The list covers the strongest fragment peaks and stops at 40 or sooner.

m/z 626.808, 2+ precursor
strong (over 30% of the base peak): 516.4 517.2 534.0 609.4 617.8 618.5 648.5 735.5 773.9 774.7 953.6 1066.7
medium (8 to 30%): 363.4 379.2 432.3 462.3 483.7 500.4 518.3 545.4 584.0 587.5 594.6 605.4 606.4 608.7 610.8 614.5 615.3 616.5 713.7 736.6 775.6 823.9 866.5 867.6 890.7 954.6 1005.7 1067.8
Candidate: SVISMSGEVDTK (0.99)
Modified residues: none; Formula: C51H89N13O21S; Calculated mass: 1251.6017 Da; Backbone bonds with an ion: 8 of 11; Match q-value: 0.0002; Observed mass: 1251.601 Da; Residues the ladder does not order: S1-V2, G7-E8, T11-K12
Interpreted peaks: 534.0 y10++, 617.8 precursor-H2O++, 953.6 y9, 1066.7 y10, 735.5 y7, 648.5 y6, 954.6 y9 13C, 1067.8 y10 13C, 605.4 b6, 866.5 y8, 736.6 y7 13C, 587.5 b6-H2O, 1005.7 b10, 500.4 b5-H2O, 890.7 b9, 363.4 y3, 462.3 y4, 867.6 y8 13C

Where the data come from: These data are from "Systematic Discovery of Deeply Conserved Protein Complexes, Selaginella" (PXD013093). Sample source (organism): Selaginella moellendorffii. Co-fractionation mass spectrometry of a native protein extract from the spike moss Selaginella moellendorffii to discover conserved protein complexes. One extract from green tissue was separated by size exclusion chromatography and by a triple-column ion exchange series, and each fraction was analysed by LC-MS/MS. Sample conditions: run type: fraction series; material: green tissue; extract: native protein extract, size exclusion chromatography; fraction: SEC fraction 06. Protease for the digest: trypsin. Measured on Orbitrap Fusion Lumos. The fragment scans are low resolution (about ±0.5 m/z).